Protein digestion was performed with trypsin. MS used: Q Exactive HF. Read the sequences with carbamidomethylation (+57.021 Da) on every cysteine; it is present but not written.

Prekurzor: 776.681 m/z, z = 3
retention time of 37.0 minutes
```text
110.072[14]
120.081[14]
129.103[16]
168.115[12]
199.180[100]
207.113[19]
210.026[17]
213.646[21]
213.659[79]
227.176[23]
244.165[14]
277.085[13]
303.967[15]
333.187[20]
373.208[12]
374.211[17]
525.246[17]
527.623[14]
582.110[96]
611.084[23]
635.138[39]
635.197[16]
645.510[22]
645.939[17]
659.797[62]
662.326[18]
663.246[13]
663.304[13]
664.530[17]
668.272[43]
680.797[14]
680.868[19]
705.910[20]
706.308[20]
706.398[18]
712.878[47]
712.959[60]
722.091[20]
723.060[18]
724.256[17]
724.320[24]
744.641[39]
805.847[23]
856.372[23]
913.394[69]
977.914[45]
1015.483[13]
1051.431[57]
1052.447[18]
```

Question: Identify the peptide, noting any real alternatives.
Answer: LLM(+15.99)ENTYEGPDSQKEEDASR (firm, 99%)

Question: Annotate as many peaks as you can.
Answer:
199.180 → a2
913.394 → y16++
659.797 → y12++
1051.431 → y18++
977.914 → y17++
724.320 → y13++
805.847 → y14++
227.176 → b2
856.372 → y15++
706.308 → y6
333.187 → y3
374.211 → b3
525.246 → y9++